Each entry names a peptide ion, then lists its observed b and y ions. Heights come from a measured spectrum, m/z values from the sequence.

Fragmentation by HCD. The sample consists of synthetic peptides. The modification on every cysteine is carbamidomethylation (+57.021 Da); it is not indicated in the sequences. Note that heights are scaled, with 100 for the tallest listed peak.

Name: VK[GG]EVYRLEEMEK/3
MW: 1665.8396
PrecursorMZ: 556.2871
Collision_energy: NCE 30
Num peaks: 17
147.1128 32 y1
276.1554 6 y2
342.2136 3 b2
407.1959 7 y3
445.2481 3 b6++
471.2562 4 b3
536.2385 3 y4
549.2684 7 y8++
566.3115 6 b8++
598.8026 12 y9++
630.8328 18 b9++
663.3239 100 y10++
696.3530 6 b10++
760.8743 6 b11++
778.3651 4 y6
784.3929 54 y11++
1260.6583 2 b9

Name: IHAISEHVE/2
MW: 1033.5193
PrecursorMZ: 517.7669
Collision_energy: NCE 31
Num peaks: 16
148.0604 24 y1
247.1288 16 y2
251.1503 82 b2
322.1874 28 b3
384.1878 14 y3
394.7061 66 b7++
435.2714 3 b4
444.2403 12 b8++
461.2249 100 y8++
513.2303 4 y4
600.2624 14 y5
651.3461 11 b6
713.3464 20 y6
784.3835 85 y7
788.4050 15 b7
921.4424 5 y8

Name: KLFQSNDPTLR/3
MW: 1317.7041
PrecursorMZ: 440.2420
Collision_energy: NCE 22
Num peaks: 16
175.1190 5 y1
242.1863 9 b2
243.6554 54 y4++
259.1603 4 b4++
288.2030 10 y2
301.1689 8 y5++
389.2547 28 b3
417.2112 19 b7++
465.7376 2 b8++
486.3035 100 y4
517.3133 12 b4
601.3304 20 y5
604.3453 7 b5
715.3734 4 y6
718.3882 9 b6
833.4152 22 b7

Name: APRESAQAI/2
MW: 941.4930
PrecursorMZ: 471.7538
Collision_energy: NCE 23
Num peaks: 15
132.1019 32 y1
203.1390 60 y2
271.1401 1 b5++
306.6586 2 b6++
325.1983 2 b3
331.1976 4 y3
370.6879 76 b7++
406.2065 80 b8++
436.2352 3 y8++
454.2408 3 b4
541.2729 4 b5
612.3100 21 b6
740.3686 100 b7
774.4105 1 y7
811.4057 58 b8

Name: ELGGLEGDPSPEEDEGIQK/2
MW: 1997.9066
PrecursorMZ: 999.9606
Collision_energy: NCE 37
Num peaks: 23
147.1128 9 y1
243.1339 49 b2
275.1714 27 y2
300.1554 23 b3
357.1768 54 b4
388.2554 7 y3
445.2769 61 y4
470.2609 11 b5
522.7458 15 y9++
566.2618 4 y10++
574.3195 54 y5
599.3035 3 b6
614.7882 4 y11++
672.3017 4 y12++
689.3464 35 y6
818.3890 26 y7
947.4316 9 y8
1044.4844 100 y9
1131.5165 17 y10
1228.5692 99 y11
1343.5962 5 y12
1400.6176 10 y13
1529.6602 3 y14

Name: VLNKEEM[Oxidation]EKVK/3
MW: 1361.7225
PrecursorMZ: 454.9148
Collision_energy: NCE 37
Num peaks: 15
147.1128 100 y1
213.1598 32 b2
246.1812 55 y2
374.2762 39 y3
454.7233 5 y7++
455.2976 9 b4
503.3188 30 y4
518.7708 35 y8++
559.2816 5 b9++
575.7922 39 y9++
632.3343 16 y10++
650.3542 25 y5
779.3968 40 y6
908.4393 71 y7
1036.5343 10 y8

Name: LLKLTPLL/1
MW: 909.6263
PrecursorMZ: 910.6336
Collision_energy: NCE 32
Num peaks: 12
227.1754 10 b2
245.1860 7 y2
342.2387 36 y3
355.2704 25 b3
443.2864 30 y4
468.3544 56 b4
556.3705 3 y5
569.4021 100 b5
666.4549 7 b6
684.4655 16 y6
779.5389 10 b7
797.5495 5 y7

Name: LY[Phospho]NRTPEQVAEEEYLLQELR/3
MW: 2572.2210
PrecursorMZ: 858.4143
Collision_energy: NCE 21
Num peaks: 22
175.1190 44 y1
288.2030 25 y2
417.2456 36 y3
545.3042 66 y4
591.2712 28 b9++
626.7897 35 b10++
658.3882 69 y5
691.3110 32 b11++
755.8323 49 b12++
771.4723 52 y6
820.3536 94 b13++
901.8853 56 b14++
934.5356 53 y7
958.4273 100 b15++
1014.9694 65 b16++
1063.5782 26 y8
1078.9987 35 b17++
1143.5199 14 b18++
1192.6208 25 y9
1200.0620 38 b19++
1321.6635 24 y10
1392.7006 11 y11

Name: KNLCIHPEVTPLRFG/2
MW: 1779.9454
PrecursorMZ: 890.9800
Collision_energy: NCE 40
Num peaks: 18
223.1077 3 y2
243.1452 10 b2
356.2292 15 b3
379.2088 5 y3
395.2345 4 y7++
492.2929 3 y4
516.2599 12 b4
576.8116 3 y10++
589.3456 23 y5
629.3439 5 b5
690.3933 11 y6
766.4028 10 b6
789.4617 24 y7
918.5043 9 y8
1015.5571 100 y9
1152.6160 29 y10
1265.7001 6 y11
1425.7307 3 y12